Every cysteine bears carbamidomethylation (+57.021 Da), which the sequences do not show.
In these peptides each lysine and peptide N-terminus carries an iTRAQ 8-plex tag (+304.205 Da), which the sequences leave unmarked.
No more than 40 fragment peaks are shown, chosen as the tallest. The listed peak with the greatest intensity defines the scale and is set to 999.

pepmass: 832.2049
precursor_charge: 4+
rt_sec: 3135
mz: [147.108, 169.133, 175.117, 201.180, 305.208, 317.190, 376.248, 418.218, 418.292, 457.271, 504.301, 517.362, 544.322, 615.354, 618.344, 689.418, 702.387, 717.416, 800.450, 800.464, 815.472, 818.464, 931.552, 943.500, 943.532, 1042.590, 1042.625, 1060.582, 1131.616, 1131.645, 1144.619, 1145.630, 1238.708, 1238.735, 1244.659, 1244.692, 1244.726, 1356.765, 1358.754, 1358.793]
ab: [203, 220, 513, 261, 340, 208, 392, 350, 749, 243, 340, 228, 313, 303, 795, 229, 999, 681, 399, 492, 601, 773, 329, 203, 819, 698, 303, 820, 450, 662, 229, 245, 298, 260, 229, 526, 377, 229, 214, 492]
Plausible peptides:
1. AQNVTLEAILQNATSDNPVVQLSAVQAAR (prob. 99%)
Modified residues: only the fixed ones; Formula: C135[13C]7H241N42[15N]O48; Calculated mass: 3324.7944 Da; Intensity explained: 62%; Bonds covered: 18 of 28; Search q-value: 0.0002; From protein: Importin subunit alpha-4 (Kpna3, O35344); Residues: 68-96; Protein's organism: Mus musculus
Fragment ions:
- y1, 175.117
- y3, 317.190
- b1, 376.248
- b2, 504.301
- y5, 544.322
- y6, 615.354
- b3, 618.344
- a4, 689.418
- y7, 702.387
- b4, 717.416
- b5-H2O, 800.450
- y8, 815.472
- b5, 818.464
- b6, 931.552
- y9, 943.532
- y10, 1042.590
- b7, 1060.582
- b8, 1131.645
- y12, 1238.708
- b9, 1244.726

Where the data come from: The sample under study is from Mus musculus. Conditions of this sample: material: cultured fibroblast cells; time: 24 h treatment; medium: DMEM with 10% fetal bovine serum; mixed in run: normal NIH-3T3 and Ras-transformed NIH-3T3 cells treated with vehicle (DMSO), geldanamycin, PU-H71 or pochoxime A. For digestion, trypsin was used. Instrument used: TripleTOF 5600.